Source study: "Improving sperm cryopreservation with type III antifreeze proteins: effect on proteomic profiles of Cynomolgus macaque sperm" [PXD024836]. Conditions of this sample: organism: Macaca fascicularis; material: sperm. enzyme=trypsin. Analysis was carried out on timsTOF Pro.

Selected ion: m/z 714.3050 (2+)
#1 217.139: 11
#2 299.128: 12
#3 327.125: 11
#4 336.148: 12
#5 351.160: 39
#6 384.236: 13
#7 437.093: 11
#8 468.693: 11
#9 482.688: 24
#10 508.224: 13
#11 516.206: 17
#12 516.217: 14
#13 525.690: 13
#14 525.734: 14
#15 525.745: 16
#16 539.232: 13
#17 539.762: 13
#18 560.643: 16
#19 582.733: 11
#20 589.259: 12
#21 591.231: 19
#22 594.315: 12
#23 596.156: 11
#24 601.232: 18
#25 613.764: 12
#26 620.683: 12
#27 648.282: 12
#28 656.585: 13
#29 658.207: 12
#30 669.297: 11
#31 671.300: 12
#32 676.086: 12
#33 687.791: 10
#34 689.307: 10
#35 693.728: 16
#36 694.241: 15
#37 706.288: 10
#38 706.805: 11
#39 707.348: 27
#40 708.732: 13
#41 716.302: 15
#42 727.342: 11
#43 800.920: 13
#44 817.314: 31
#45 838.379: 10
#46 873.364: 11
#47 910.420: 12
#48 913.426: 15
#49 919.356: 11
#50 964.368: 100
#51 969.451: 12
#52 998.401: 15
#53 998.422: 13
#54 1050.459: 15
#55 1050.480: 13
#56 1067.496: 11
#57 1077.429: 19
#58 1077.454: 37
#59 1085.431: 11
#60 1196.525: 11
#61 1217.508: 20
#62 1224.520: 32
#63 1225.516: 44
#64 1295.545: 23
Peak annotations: 351.160 is y3; 601.232 is b5; 964.368 is b8; 482.688 is b8++; 1077.454 is b9; 539.232 is b9++; 1224.520 is b10; 1295.545 is b11; 648.282 is b11++; 817.314 is b7-H2O; 1196.525 is a10; 1225.516 is b10 M+1
Putative IDs: {"YQDHGFSEIFAN": "low"}
Precursor neutral mass: 1426.595 Da